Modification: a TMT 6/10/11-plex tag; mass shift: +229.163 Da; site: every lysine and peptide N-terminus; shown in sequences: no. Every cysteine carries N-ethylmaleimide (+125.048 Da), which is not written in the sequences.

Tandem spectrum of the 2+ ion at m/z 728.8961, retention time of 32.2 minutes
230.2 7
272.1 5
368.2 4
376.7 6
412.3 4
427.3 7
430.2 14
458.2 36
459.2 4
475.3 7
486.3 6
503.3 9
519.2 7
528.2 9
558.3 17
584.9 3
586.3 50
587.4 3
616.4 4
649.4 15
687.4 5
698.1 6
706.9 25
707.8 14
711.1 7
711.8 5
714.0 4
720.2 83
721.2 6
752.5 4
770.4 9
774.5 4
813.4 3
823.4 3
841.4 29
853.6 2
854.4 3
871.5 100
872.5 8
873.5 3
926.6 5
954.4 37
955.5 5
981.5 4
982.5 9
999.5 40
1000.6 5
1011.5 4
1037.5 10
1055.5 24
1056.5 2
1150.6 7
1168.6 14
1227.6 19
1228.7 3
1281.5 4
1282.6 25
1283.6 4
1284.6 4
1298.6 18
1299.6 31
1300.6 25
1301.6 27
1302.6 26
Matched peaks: 503.3 y4; 616.4 y5; 687.4 y6; 774.5 y7; 871.5 y8; 999.5 y9; 458.2 b1; 586.3 b2; 770.4 b4; 841.4 b5; 954.4 b6; 1055.5 b7; 1168.6 b8; 1282.6 b9; 272.1 y2-NH3; 486.3 y4-NH3; 854.4 y8-NH3; 981.5 y9-H2O; 982.5 y9-NH3; 823.4 b5-H2O; 1037.5 b7-H2O; 1150.6 b8-H2O; 430.2 a1; 558.3 a2; 813.4 a5; 926.6 a6; 720.2 precursor-H2O 2+; 459.2 b1 iso1; 587.4 b2 iso1; 872.5 y8 iso1; 955.5 b6 iso1; 1000.6 y9 iso1; 1056.5 b7 iso1; 1283.6 b9 iso1
Suggested sequence: CQPSAITLNR
Confidence: 0.99
Monoisotopic mass: 1455.7707 Da
Precursor mass error: +4.8 ppm
Intensity explained: 66%
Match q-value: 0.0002
Source protein: Nuclear protein localization protein 4 homolog (Nploc4, P60670)
Protein positions: 208-217
Organism: Mus musculus
Order not shown by the fragments: none

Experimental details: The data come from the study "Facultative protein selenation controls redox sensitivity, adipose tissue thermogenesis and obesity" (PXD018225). The sample under study is from Mus musculus. The protease used was trypsin. Measured on LTQ Orbitrap Velos (CID). Fragment masses are of low resolution, good to about 0.5 m/z.